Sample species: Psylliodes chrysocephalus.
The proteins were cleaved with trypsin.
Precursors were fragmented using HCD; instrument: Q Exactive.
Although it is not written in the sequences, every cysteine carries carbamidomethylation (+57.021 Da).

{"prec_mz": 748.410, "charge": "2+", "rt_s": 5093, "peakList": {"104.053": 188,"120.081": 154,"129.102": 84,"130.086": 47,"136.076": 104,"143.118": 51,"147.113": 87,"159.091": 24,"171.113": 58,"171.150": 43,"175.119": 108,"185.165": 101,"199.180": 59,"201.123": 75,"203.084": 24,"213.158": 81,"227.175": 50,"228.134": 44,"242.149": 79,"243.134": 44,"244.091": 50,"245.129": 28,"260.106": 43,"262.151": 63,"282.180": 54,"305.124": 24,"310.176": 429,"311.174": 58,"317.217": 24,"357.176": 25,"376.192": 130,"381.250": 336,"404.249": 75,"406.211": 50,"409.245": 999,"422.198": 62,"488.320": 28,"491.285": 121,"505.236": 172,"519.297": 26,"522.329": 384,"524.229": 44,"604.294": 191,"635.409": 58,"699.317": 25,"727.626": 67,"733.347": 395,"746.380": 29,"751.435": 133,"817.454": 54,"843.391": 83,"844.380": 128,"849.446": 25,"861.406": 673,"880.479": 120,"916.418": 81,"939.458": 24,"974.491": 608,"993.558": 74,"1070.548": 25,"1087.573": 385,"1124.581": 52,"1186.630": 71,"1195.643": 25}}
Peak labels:
* 175.119 = y1+
* 262.151 = y2+
* 376.192 = y3+
* 505.236 = y4+
* 733.347 = y6+
* 861.406 = y7+
* 974.491 = y8+
* 1087.573 = y9+
* 310.176 = b3+
* 409.245 = b4+
* 522.329 = b5+
* 635.409 = b6+
* 843.391 = y7-H2O+
* 844.380 = y7-NH3+
* 422.198 = y7-H2O++
* 1070.548 = y9-NH3+
* 282.180 = a3+
* 381.250 = a4+
* 185.165 = internal VL-CO
* 199.180 = internal LL-CO
* 213.158 = internal VL
* 227.175 = internal LL
* 242.149 = internal LQ
* 244.091 = internal EN
* 357.176 = internal QEV
Leading candidate: [Gln->pyro-Glu]-QVVVLLQEVENSR, confident, 99%
PTMs: cyclisation to pyroglutamate on the N-terminus
Chemical formula: C65H110N18O22
Matched intensity: 69%
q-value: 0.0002
Source protein: Nucleoprotein TPR (PSYICH_LOCUS7324, A0A9P0CYE0)
Position in protein: 495-507
Measured neutral mass: 1494.805 Da
Order not fixed by the main ion series: Q1-V3, E8-V9